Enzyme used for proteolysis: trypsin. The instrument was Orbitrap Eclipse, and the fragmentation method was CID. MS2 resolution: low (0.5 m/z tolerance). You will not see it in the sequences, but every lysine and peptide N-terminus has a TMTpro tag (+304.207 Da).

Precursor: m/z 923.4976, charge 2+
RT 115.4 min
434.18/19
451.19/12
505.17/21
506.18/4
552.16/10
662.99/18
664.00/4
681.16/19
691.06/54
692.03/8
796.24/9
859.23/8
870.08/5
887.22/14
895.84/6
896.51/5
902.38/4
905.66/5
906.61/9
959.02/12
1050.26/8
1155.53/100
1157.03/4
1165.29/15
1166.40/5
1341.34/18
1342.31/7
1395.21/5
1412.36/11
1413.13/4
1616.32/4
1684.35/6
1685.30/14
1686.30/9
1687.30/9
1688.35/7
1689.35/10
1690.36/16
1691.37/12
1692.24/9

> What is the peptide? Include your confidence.
EAWPVYDETK
Estimated confidence: near certain, 99%

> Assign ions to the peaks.
y7 1155.53, b3 691.06, b2 505.17, b1 or y1-17 434.18, y3 681.16, a3 662.99, y8 1341.34, b7 1165.29, b5 887.22, y5 959.02, y1 451.19, y9 1412.36, y2 552.16, y4 796.24, b3 13C 692.03, a5 859.23, b6 1050.26, y8 13C 1342.31, b7 13C 1166.40, b2 13C 506.18

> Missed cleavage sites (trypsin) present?
None.

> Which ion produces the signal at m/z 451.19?
m/z 451.19 represents y1, namely the last residue (K), charge 1+.

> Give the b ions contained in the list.
b2, b3, b5, b6 and b7.

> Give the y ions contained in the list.
y1, y2, y3, y4, y5, y7, y8 and y9.